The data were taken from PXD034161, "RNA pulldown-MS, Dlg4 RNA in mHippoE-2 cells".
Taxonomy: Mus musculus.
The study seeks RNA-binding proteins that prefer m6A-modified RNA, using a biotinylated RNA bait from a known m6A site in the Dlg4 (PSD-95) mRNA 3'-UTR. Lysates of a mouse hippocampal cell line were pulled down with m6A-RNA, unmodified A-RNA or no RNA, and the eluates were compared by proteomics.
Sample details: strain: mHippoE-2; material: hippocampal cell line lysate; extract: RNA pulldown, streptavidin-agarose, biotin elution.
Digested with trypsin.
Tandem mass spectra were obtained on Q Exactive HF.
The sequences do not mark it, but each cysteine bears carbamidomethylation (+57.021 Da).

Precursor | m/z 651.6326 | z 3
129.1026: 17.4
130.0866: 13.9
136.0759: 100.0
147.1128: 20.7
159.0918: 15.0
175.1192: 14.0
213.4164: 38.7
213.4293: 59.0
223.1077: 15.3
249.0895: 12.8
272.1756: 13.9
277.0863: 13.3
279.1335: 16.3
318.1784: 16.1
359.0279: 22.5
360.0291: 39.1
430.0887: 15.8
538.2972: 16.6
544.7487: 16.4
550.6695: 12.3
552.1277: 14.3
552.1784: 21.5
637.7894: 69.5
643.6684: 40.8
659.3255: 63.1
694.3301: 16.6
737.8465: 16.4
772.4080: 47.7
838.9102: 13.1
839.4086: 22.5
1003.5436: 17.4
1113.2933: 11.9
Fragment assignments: 659.3255 is y6, 772.4080 is y7, 839.4086 is y15++ isotope, 147.1128 is y1, 129.1026 is y1-H2O, 318.1784 is y3, 130.0866 is y1-NH3, 277.0863 is b2, 838.9102 is y15++, 249.0895 is a2
Possible identities:
  M(ox)ESTEKCEAVIGHFNGK - 0.90
PTMs: oxidation on M1
Chemical formula: C81H129N23O29S2
Calculated mass: 1951.8768 Da
Error: -0.4 ppm
Matched intensity: 28%
Backbone bonds with an ion: 5 of 16
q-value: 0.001
From protein: RNA-binding motif, single-stranded-interacting protein 1 (Rbms1, Q91W59)
Measured neutral mass: 1951.876 Da
Order taken from the database: M1-E2, S3-V10, G12-F14, N15-G16